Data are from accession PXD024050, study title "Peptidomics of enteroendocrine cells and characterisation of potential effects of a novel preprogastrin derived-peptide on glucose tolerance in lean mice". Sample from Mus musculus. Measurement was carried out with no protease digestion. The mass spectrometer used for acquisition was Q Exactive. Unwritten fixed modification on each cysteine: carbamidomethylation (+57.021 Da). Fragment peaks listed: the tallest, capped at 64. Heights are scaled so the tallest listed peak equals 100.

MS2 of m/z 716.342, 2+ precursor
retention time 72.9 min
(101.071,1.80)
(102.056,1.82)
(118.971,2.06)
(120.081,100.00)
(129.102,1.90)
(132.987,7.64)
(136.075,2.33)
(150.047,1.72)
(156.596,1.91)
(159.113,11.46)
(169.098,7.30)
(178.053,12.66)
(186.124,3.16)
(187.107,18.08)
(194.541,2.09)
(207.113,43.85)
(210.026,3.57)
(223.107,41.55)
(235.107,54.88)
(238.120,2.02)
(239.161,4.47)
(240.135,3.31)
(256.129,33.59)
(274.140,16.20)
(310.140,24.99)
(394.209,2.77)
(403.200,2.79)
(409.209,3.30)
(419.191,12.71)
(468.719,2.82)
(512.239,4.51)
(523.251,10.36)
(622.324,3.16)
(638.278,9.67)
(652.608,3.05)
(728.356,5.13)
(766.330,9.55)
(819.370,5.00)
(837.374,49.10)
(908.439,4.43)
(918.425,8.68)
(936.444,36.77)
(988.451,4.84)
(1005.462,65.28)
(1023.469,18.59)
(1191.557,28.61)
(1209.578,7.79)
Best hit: [Gln->pyro-Glu]-QPGKEDQAVSVSFG
How sure: confident
Alternative assignments: none in contention
PTMs: cyclisation to pyroglutamate on the N-terminus
Chemical formula: C62H94N16O23
Calculated monoisotopic mass: 1430.6678 Da
Cleavages seen: 9 of 13
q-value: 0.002
Order not shown by the fragments: Q1-K4, F13-G14
Peak labels:
101.071: imm(Q)
102.056: imm(E)
120.081: imm(F)
159.113: int. VS-CO
169.098: int. VS-H2O
186.124: int. GK
187.107: int. VS
207.113: int. SF-CO
223.107: y2
235.107: int. SF
238.120: a3
256.129: int. SVS-H2O
274.140: int. SVS
310.140: y3
394.209: b4
409.209: y4
419.191: b8++
468.719: b9++
512.239: b10++
523.251: b5
638.278: b6
766.330: b7
819.370: b8-H2O
837.374: b8
918.425: b9-H2O
936.444: b9
1005.462: b10-H2O
1023.469: b10
1191.557: b12-H2O
1209.578: b12